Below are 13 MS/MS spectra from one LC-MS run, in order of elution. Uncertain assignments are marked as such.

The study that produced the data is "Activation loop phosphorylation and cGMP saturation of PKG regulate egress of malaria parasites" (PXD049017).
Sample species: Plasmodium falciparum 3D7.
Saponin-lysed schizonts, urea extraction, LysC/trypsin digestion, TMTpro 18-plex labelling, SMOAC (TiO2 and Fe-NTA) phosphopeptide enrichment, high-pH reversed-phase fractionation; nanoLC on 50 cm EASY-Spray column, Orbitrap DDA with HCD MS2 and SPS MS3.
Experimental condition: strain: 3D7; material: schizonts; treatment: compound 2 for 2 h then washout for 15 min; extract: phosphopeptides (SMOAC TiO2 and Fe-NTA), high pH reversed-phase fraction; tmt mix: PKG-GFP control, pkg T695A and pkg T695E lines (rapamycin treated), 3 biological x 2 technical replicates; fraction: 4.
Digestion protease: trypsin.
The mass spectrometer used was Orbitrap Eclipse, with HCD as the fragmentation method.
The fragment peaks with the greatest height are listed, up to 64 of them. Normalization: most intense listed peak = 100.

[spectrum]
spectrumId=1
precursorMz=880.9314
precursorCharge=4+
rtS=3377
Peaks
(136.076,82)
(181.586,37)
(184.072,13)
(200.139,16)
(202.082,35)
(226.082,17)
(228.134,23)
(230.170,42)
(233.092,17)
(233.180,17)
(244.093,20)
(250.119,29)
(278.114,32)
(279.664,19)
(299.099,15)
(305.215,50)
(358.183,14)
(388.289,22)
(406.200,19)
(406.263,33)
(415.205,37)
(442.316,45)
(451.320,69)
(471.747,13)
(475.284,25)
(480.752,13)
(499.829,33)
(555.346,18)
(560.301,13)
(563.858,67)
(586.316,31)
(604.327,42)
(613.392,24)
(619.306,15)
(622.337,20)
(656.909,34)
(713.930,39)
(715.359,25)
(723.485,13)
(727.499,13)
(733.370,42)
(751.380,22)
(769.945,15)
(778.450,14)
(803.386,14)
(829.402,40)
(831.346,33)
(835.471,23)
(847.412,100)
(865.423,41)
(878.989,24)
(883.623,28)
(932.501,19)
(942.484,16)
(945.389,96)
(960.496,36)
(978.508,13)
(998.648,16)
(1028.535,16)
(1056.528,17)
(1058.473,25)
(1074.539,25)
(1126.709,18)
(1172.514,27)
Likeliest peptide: (+304.21)-TS(+79.97)EENINYNSNNSNENSVQDK(+304.21)K(+304.21), probability 95%
Calculated mass: 3519.6937 Da | Protein match: RNA-binding protein musashi, putative (PF3D7_0916700, Q8I2Y5) | Organism: Plasmodium falciparum | Measured neutral mass: 3519.696 Da
Identified fragments: 847.412: b5-H3PO4; 945.389: b5; 136.076: immonium Y; 451.320: y1; 563.858: y4(2+); 305.215: intact tag; 442.316: y2(2+); 604.327: b3-H3PO4; 733.370: b4-H3PO4; 713.930: y7(2+); 960.496: b6-H3PO4; 202.082: int(NS); 656.909: y6(2+); 831.346: b4; 499.829: y3(2+); 406.263: b1; 278.114: int(NY); 250.119: int(NY-CO); 883.623: y2; 1172.514: b7; 1058.473: b6; 475.284: b2-H3PO4; 1074.539: b7-H3PO4; 613.392: y5(2+); 878.989: y10(2+); 835.471: y9(2+); 228.134: int(NI); 244.093: int(EN); 1126.709: y4; 555.346: y4-NH3(2+); 226.082: int(EN-H2O); 200.139: int(NI-CO); 998.648: y3; 769.945: y8-NH3(2+); 778.450: y8(2+); 184.072: int(NS-H2O)

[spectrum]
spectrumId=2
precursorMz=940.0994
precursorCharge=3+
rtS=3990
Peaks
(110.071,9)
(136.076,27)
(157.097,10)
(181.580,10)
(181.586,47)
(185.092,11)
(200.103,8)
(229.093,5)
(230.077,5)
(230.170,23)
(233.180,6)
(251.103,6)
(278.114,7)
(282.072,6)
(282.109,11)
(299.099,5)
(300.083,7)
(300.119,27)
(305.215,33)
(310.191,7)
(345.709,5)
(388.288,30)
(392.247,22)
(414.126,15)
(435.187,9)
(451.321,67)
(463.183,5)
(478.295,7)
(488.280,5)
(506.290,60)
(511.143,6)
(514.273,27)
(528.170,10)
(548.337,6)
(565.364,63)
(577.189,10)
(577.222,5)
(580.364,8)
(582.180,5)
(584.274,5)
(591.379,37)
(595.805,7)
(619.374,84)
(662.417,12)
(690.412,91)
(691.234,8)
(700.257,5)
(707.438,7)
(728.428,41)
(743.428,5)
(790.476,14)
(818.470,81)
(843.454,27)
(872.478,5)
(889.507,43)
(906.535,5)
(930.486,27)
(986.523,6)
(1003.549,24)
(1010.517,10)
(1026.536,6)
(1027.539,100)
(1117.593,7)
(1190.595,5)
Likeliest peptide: (+304.21)-SNIAQANNS(+79.97)DDNYPSDYNK(+304.21), probability 98%
Calculated mass: 2817.2740 Da | Protein match: Adenylyl cyclase beta (PF3D7_0802600, C0H4R1) | Organism: Plasmodium falciparum | Measured neutral mass: 2817.276 Da
Identified fragments: 1027.539: y6; 690.412: b4; 619.374: b3; 818.470: b5; 451.321: y1; 565.364: y2; 506.290: b2; 889.507: b6; 728.428: y3; 591.379: a3; 305.215: intact tag; 514.273: y6(2+); 300.119: int(PSD); 136.076: immonium Y; 843.454: y4; 930.486: y5; 1003.549: b7; 392.247: b1; 790.476: a5; 662.417: a4; 185.092: int(PS); 282.109: int(PSD-H2O); 157.097: int(PS-CO); 1010.517: y6-NH3; 200.103: int(AQ); 1117.593: b8; 478.295: a2; 278.114: int(NY); 595.805: y7(2+); 986.523: b7-NH3; 548.337: y2-NH3; 229.093: int(NN); 488.280: b2-H2O; 463.183: int(YPSD); 872.478: b6-NH3; 230.077: int(DN); 1190.595: y7; 577.222: int(PSDYN)

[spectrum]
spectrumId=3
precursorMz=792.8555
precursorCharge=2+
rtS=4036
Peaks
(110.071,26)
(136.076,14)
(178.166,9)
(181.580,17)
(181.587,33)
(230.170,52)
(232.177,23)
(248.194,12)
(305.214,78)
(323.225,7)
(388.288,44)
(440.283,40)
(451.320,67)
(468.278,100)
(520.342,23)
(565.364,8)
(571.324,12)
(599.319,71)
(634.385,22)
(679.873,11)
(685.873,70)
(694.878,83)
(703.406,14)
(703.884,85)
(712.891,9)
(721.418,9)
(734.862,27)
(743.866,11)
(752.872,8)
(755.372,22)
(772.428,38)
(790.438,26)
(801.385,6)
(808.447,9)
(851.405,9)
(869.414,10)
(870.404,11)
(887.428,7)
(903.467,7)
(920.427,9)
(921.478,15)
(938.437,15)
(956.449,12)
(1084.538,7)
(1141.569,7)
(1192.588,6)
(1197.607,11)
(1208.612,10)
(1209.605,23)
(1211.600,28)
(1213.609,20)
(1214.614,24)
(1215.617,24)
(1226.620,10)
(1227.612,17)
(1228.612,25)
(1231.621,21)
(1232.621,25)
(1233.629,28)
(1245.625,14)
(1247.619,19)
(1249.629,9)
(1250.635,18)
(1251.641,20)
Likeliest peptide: (+304.21)-YMSS(+79.97)NS(+79.97)K(+304.21), probability 50% or (+304.21)-YMS(+79.97)SNS(+79.97)K(+304.21), probability 45%
Same sequence; the site is what is uncertain.
Protein match: Erythrocyte membrane-associated antigen (PF3D7_0703500, Q8IC35) | Organism: Plasmodium falciparum | Measured neutral mass: 1583.696 Da
Identified fragments under the best match: 468.278: b1; 305.214: intact tag; 599.319: b2; 451.320: y1; 440.283: a1; 520.342: y2-H3PO4; 634.385: y3-H3PO4; 755.372: b4-H3PO4; 136.076: immonium Y; 571.324: a2; 743.866: precursor-H3PO4(2+); 869.414: b5-H3PO4; 801.385: y4-H3PO4

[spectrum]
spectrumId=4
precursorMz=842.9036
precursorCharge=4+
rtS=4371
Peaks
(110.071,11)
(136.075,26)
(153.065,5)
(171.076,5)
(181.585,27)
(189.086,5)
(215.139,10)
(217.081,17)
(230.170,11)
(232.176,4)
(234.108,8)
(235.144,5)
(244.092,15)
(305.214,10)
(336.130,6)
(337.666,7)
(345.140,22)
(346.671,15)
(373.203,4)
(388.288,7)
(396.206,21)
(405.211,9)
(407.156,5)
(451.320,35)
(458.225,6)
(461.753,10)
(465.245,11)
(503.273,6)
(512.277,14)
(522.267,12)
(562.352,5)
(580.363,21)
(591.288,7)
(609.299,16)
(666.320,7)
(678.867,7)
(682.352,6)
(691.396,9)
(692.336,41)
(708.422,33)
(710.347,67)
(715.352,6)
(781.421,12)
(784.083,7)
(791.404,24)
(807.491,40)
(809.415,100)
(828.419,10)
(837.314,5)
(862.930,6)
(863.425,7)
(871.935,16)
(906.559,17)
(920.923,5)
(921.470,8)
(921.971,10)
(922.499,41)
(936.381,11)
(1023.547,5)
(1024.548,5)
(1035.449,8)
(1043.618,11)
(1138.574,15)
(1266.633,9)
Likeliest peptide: (+304.21)-C(+57.02)GSTVITDQYVSGQDNS(+79.97)EHVVQEK(+304.21), probability 85% or (+304.21)-C(+57.02)GSTVITDQYVS(+79.97)GQDNSEHVVQEK(+304.21), probability 10%
Same sequence; the site is what is uncertain.
Calculated mass: 3367.5889 Da | Protein match: DNA/RNA-binding protein ALBA1 (ALBA1, Q8IAX8) | Organism: Plasmodium falciparum | Measured neutral mass: 3367.585 Da
Identified fragments under the best match: 809.415: b5; 710.347: b4; 692.336: b4-H2O; 922.499: b6; 807.491: y4; 451.320: y1; 708.422: y3; 136.075: immonium Y; 791.404: b5-H2O; 345.140: int(TDQ); 580.363: y2; 217.081: int(TD); 906.559: y5; 871.935: y13-H3PO4(2+); 609.299: b3; 244.092: int(DQ); 1138.574: b8; 522.267: b2; 781.421: a5; 465.245: b1; 1043.618: y6; 110.071: immonium H; 921.971: y14-H3PO4(2+) isotope; 828.419: y12-H3PO4(2+); 215.139: int(IT); 305.214: intact tag; 691.396: y3-NH3; 1266.633: b9; 921.470: y14-H3PO4(2+); 591.288: b3-H2O; 682.352: a4; 458.225: int(ITDQ); 189.086: int(ST); 1024.548: b7 isotope; 1023.547: b7; 171.076: int(ST-H2O); 407.156: int(DQY); 562.352: y2-H2O; 920.923: y13(2+)

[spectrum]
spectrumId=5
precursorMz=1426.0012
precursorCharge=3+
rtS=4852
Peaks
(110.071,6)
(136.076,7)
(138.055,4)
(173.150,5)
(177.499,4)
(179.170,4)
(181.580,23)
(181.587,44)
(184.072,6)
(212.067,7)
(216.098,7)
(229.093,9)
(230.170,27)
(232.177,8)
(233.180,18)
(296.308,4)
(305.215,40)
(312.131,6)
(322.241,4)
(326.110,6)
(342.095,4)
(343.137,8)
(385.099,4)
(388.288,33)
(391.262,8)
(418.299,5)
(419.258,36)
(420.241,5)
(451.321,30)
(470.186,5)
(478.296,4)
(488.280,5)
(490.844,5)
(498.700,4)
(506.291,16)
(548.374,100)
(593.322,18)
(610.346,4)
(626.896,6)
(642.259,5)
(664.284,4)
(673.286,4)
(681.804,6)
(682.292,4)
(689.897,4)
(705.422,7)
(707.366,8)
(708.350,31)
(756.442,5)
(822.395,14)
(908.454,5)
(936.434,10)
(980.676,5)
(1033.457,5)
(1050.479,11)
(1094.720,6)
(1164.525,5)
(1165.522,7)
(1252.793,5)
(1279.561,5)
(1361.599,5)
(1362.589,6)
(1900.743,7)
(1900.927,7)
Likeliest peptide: (+304.21)-NSSNNNNNNTIVDIS(+79.97)DGDYTNDEEGTNK(+304.21)PK(+304.21), probability 45% or (+304.21)-NSSNNNNNNTIVDISDGDYT(+79.97)NDEEGTNK(+304.21)PK(+304.21), probability 15% or (+304.21)-NSSNNNNNNT(+79.97)IVDISDGDYTNDEEGTNK(+304.21)PK(+304.21), probability 15% or (+304.21)-NSSNNNNNNTIVDISDGDY(+79.97)TNDEEGTNK(+304.21)PK(+304.21), probability 10%
Same sequence; the site is what is uncertain.
Protein match: Putative amino acid transporter AAT1 (AAT1, C6KTD0) | Organism: Plasmodium falciparum | Measured neutral mass: 4274.982 Da
Identified fragments under the best match: 548.374: y2; 305.215: intact tag; 419.258: b1; 451.321: y1; 593.322: b3; 506.291: b2; 707.366: b4; 343.137: int(NNN); 391.262: a1; 705.422: int(GTNK(+304.21)); 136.076: immonium Y; 626.896: y6(2+); 1094.720: y4; 980.676: y3; 1252.793: y6; 490.844: y3(2+); 1361.599: b10-NH3; 488.280: b2-H2O; 478.296: a2

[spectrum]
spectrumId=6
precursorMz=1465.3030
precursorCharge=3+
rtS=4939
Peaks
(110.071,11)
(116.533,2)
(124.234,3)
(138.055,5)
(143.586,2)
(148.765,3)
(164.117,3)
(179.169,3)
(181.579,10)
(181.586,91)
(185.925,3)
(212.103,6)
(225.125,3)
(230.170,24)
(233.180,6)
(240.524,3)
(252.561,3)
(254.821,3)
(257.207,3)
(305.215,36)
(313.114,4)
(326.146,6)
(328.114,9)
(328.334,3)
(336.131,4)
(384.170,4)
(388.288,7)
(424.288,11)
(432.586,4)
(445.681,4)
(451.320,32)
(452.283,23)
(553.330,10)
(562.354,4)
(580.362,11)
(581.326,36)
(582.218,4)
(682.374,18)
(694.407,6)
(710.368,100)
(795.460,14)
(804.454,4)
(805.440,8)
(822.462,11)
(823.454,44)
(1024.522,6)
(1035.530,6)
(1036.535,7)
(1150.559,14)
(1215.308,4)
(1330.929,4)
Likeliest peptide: (+304.21)-FEEIPDDPNNS(+79.97)LDNTENSEHMNTNNNSDQNEK(+304.21), probability 30% or (+304.21)-FEEIPDDPNNSLDNTENS(+79.97)EHMNTNNNSDQNEK(+304.21), probability 25% or (+304.21)-FEEIPDDPNNSLDNTENSEHMNT(+79.97)NNNSDQNEK(+304.21), probability 20% or (+304.21)-FEEIPDDPNNSLDNT(+79.97)ENSEHMNTNNNSDQNEK(+304.21), probability 10%
Same sequence; the site is what is uncertain.
Protein match: protein-serine/threonine phosphatase (PF3D7_1138500, Q8IHY0) | Organism: Plasmodium falciparum | Measured neutral mass: 4392.887 Da
Identified fragments under the best match: 710.368: b3; 823.454: b4; 581.326: b2; 305.215: intact tag; 451.320: y1; 452.283: b1; 682.374: a3; 1150.559: b7; 795.460: a4; 110.071: immonium H; 424.288: a1; 822.462: y4; 580.362: y2; 553.330: a2; 328.114: int(PDD); 805.440: b4-H2O; 1036.535: b6 isotope; 694.407: y3; 326.146: int(PNN); 212.103: int(PN); 1035.530: b6; 1024.522: y6; 804.454: y4-H2O; 562.354: y2-H2O

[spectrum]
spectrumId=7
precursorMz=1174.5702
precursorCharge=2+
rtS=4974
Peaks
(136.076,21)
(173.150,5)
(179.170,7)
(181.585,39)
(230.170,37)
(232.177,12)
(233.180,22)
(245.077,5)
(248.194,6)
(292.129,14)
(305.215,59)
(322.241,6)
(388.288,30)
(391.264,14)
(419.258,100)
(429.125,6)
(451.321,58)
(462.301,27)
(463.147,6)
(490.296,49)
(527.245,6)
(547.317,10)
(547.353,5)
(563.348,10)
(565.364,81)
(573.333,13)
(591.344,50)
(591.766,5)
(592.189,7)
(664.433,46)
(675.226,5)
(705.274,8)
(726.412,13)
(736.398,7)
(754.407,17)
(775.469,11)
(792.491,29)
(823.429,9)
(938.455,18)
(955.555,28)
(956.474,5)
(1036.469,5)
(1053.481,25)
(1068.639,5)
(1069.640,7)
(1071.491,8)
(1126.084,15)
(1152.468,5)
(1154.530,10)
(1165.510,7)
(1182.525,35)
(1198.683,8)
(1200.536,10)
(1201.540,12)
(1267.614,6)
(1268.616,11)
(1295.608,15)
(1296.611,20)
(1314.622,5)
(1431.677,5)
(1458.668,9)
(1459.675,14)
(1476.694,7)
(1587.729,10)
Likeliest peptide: (+304.21)-NATYS(+79.97)DDEIYQVNK(+304.21), probability 99%
Calculated mass: 2347.1230 Da | Protein match: BOS complex subunit TMEM147 (PF3D7_1007000, Q8IJX1) | Organism: Plasmodium falciparum | Measured neutral mass: 2347.126 Da
Identified fragments: 419.258: b1; 565.364: y2; 305.215: intact tag; 451.321: y1; 591.344: b3; 490.296: b2; 664.433: y3; 1182.525: b8-H3PO4; 792.491: y4; 955.555: y5; 462.301: a2; 1053.481: b7-H3PO4; 136.076: immonium Y; 1296.611: b9-H3PO4 isotope; 938.455: b6-H3PO4; 754.407: b4; 1295.608: b9-H3PO4; 391.264: a1; 1459.675: b10-H3PO4 isotope; 292.129: int(YQ); 726.412: a4; 573.333: b3-H2O; 775.469: y4-NH3; 563.348: a3; 823.429: b5-H3PO4; 1458.668: b10-H3PO4; 736.398: b4-H2O; 1068.639: y6; 547.353: y2-H2O; 245.077: int(DE)

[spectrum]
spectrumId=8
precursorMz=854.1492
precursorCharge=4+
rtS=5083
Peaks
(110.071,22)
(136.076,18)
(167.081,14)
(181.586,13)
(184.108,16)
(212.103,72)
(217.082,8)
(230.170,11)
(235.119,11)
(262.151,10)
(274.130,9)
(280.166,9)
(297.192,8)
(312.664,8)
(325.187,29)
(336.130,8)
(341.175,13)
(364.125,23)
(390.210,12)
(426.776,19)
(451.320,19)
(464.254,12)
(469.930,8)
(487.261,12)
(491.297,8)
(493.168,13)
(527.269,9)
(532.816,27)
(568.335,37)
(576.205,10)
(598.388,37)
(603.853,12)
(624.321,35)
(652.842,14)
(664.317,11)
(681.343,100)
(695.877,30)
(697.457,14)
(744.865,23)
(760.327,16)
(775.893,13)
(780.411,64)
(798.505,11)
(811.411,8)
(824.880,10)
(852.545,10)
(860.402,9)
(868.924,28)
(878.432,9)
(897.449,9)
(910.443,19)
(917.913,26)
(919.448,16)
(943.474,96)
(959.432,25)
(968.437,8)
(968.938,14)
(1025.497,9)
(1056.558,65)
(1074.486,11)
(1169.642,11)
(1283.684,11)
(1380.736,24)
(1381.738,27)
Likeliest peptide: (+304.21)-K(+304.21)DET(+79.97)AAS(+79.97)DC(+57.02)ADTPNILYVGPHQSR, probability 99%
Calculated mass: 3412.5657 Da | Protein match: Polyadenylate-binding protein (PF3D7_1224300, Q8I5H4) | Organism: Plasmodium falciparum | Measured neutral mass: 3412.568 Da
Identified fragments: 681.343: y6; 943.474: y8; 212.103: int(PN); 1056.558: y9; 780.411: y7; 568.335: b5-H3PO4(2+); 624.321: y5; 325.187: int(PNI); 532.816: b4-H3PO4(2+); 1381.738: y12 isotope; 917.913: b11-H3PO4(2+); 1380.736: y12; 744.865: b8-H3PO4(2+); 110.071: immonium H; 426.776: b2(2+); 136.076: immonium Y; 184.108: int(PN-CO); 652.842: b6(2+); 968.938: b12-H3PO4(2+) isotope; 341.175: y6(2+); 390.210: y3; 603.853: b6-H3PO4(2+); 664.317: y6-NH3; 1169.642: y10; 235.119: int(PH); 1283.684: y11; 824.880: b9-H3PO4(2+); 852.545: b2; 262.151: y2; 860.402: b10-H3PO4(2+); 527.269: y4; 968.437: b12-H3PO4(2+); 217.082: int(DT); 312.664: y5(2+); 491.297: b3(2+)

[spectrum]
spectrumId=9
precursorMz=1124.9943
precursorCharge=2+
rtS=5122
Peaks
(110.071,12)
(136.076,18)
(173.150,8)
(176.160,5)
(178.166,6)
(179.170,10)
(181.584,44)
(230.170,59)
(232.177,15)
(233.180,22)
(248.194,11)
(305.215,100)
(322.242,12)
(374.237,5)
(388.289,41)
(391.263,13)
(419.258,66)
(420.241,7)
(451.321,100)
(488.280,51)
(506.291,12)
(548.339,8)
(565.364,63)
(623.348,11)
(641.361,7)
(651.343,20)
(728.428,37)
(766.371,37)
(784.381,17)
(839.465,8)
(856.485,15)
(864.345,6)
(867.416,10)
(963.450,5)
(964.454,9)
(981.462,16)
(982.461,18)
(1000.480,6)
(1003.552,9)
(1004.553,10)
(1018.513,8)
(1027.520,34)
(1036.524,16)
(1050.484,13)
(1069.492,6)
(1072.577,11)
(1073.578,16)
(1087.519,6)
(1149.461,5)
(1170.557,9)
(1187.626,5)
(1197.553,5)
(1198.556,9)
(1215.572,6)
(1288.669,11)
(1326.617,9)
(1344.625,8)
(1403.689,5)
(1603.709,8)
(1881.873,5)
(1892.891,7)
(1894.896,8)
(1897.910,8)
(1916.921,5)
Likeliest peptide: (+304.21)-NS(+79.97)YDTNS(+79.97)FQYNK(+304.21), probability 70% or (+304.21)-NSYDT(+79.97)NS(+79.97)FQYNK(+304.21), probability 25%
Same sequence; the site is what is uncertain.
Protein match: Uncharacterized protein (PF3D7_0822900, Q8IB63) | Organism: Plasmodium falciparum | Measured neutral mass: 2247.974 Da
Identified fragments under the best match: 305.215: intact tag; 451.321: y1; 419.258: b1; 565.364: y2; 488.280: b2-H3PO4; 728.428: y3; 766.371: b4-H3PO4; 651.343: b3-H3PO4; 136.076: immonium Y; 982.461: b6-H3PO4 isotope; 981.462: b6-H3PO4; 856.485: y4; 391.263: a1; 1072.577: y6-H3PO4; 867.416: b5-H3PO4; 1004.553: y5 isotope; 1170.557: y6; 1003.552: y5; 839.465: y4-NH3; 548.339: y2-NH3; 864.345: b4

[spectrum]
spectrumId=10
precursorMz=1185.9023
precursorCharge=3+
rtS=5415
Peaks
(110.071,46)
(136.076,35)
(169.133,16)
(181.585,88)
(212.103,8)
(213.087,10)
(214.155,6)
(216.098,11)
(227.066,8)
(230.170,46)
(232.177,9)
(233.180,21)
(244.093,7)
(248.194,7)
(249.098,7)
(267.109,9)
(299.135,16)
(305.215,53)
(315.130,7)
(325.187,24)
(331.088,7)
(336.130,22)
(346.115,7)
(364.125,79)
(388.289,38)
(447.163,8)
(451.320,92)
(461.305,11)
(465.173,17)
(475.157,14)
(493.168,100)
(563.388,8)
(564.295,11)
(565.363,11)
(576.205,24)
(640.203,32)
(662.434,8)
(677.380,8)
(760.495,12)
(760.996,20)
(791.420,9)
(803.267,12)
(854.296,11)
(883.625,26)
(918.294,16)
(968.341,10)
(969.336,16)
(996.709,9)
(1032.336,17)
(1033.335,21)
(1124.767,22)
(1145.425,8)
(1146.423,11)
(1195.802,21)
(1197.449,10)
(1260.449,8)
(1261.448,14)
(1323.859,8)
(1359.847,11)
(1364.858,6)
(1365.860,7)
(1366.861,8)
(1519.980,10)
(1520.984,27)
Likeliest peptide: (+42.01)-S(+79.97)DHEM(+15.99)YDNIDAGASQTYPVQAGAIK(+304.21)K(+304.21), probability 99%
Calculated mass: 3554.6886 Da | Protein match: Eukaryotic translation initiation factor 5A (PF3D7_1204300, Q8I603) | Organism: Plasmodium falciparum | Measured neutral mass: 3554.685 Da
Identified fragments: 493.168: b4-H3PO4; 451.320: y1; 364.125: b3-H3PO4; 305.215: intact tag; 110.071: immonium H; 136.076: immonium Y; 640.203: b5-H3PO4; 883.625: y2; 325.187: int(PVQ); 1124.767: y5; 1195.802: y6; 1033.335: b8-H3PO4 isotope; 760.996: y9(2+) isotope; 1032.336: b8-H3PO4; 918.294: b7-H3PO4; 803.267: b6-H3PO4; 760.495: y9(2+); 216.098: int(SQ); 1519.980: y9; 996.709: y3; 267.109: int(HE); 662.434: y7(2+); 1145.425: b9-H3PO4; 1260.449: b10-H3PO4; 1323.859: y7; 227.066: b2-H3PO4; 315.130: int(DAGA); 244.093: int(DAG); 249.098: int(HE-H2O)

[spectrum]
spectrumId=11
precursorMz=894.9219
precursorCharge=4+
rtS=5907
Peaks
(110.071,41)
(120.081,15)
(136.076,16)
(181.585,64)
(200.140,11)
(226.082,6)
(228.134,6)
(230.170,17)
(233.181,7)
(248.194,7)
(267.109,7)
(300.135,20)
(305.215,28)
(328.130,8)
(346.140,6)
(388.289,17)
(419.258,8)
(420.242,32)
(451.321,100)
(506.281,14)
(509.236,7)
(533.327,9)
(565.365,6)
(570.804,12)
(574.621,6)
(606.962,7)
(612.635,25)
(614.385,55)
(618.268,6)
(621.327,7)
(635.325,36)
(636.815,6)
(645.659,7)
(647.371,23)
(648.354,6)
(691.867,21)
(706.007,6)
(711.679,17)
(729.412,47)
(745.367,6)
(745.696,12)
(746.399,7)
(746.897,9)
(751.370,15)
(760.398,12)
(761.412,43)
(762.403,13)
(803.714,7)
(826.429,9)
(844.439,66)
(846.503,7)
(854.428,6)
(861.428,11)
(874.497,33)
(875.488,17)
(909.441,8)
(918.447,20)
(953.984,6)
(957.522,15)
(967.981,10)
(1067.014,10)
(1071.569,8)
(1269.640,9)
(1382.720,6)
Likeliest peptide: (+304.21)-DINNIHEEIHS(+79.97)NNVESFENLDDYK(+304.21), probability 50% or (+304.21)-DINNIHEEIHSNNVES(+79.97)FENLDDYK(+304.21), probability 50%
Same sequence; the site is what is uncertain.
Protein match: SANT domain-containing protein (PF3D7_1225200, Q8I5G5) | Organism: Plasmodium falciparum | Measured neutral mass: 3575.658 Da
Identified fragments under the best match: 451.321: y1; 844.439: y4; 614.385: y2; 729.412: y3; 761.412: b4; 110.071: immonium H; 635.325: b8(2+); 874.497: b5; 420.242: b1; 305.215: intact tag; 647.371: b3; 691.867: b9(2+); 136.076: immonium Y; 957.522: y5; 120.081: immonium F; 506.281: b6(2+); 760.398: b10(2+); 570.804: b7(2+); 200.140: int(IN-CO); 533.327: b2; 1269.640: b8; 826.429: y4-H2O; 1071.569: y6; 846.503: a5; 509.236: int(IHEE); 267.109: int(HE); 1382.720: b9; 228.134: int(IN)

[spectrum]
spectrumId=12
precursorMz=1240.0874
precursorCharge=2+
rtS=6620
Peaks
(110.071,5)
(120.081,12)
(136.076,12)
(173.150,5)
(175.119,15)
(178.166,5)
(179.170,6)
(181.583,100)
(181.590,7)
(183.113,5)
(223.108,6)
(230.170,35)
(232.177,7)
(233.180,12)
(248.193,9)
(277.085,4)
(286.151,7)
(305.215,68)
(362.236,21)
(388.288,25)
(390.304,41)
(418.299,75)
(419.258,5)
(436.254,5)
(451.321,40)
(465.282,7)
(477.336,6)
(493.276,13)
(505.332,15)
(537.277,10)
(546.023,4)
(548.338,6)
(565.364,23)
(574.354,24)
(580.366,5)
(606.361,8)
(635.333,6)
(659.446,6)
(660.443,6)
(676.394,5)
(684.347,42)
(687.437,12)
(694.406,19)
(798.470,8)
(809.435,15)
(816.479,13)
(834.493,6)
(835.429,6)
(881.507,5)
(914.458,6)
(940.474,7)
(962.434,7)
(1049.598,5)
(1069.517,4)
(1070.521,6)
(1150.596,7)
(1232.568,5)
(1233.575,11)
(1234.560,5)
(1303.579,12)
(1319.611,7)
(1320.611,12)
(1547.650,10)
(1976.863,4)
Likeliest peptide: (+304.21)-ISS(+79.97)IEM(+15.99)VSYEMDENK(+304.21), probability 99%
Calculated mass: 2478.1556 Da | Protein match: glutamate--cysteine ligase (PF3D7_0918900, Q8I2W4) | Organism: Plasmodium falciparum | Measured neutral mass: 2478.160 Da
Identified fragments: 418.299: b1; 305.215: intact tag; 390.304: a1; 451.321: y1; 574.354: b3-H3PO4; 565.364: y2; 694.406: y3; 505.332: b2; 809.435: y4; 816.479: b5-H3PO4; 687.437: b4-H3PO4; 136.076: immonium Y; 940.474: y5; 1319.611: y8; 914.458: b5; 548.338: y2-NH3; 477.336: a2; 676.394: y3-H2O; 1069.517: y6

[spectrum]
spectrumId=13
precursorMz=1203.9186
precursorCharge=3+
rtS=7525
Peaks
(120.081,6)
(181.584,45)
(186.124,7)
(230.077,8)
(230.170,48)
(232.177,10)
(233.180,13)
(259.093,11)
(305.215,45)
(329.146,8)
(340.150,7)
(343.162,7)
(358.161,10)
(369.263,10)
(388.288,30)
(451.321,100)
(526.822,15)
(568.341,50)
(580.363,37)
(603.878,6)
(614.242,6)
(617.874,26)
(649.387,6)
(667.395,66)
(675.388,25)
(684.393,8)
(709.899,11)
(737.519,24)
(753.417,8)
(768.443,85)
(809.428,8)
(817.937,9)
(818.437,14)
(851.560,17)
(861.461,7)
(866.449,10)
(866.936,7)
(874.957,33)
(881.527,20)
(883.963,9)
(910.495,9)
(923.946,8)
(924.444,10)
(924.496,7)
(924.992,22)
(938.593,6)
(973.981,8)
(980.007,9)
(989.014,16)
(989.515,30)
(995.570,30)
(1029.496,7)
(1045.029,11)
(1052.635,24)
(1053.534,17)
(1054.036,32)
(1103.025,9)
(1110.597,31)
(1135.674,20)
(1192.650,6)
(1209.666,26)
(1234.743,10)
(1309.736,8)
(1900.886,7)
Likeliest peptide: (+304.21)-K(+304.21)NSNT(+79.97)VDS(+79.97)SENVEEVVDNLTSEK(+304.21), probability 50% or (+304.21)-K(+304.21)NSNT(+79.97)VDSS(+79.97)ENVEEVVDNLTSEK(+304.21), probability 45%
Same sequence; the site is what is uncertain.
Protein match: KS1 protein (PF3D7_1441100, Q8IL59) | Organism: Plasmodium falciparum | Measured neutral mass: 3608.734 Da
Identified fragments under the best match: 451.321: y1; 768.443: y4; 667.395: y3; 568.341: b5-H3PO4(2+); 305.215: intact tag; 580.363: y2; 1110.597: y7; 995.570: y6; 1209.666: y8; 617.874: b6-H3PO4(2+); 675.388: b7-H3PO4(2+); 737.519: b1; 1052.635: b4; 1135.674: b5-H3PO4; 881.527: y5; 851.560: b2; 526.822: b4(2+); 259.093: int(EE); 924.444: b11-H3PO4(2+) isotope; 1234.743: b6-H3PO4; 369.263: b1(2+); 358.161: int(VEE); 329.146: int(VDN); 230.077: int(DN); 923.946: b11-H3PO4(2+); 343.162: int(ENV); 340.150: int(VEE-H2O); 938.593: b3; 649.387: y3-H2O; 1192.650: y8-NH3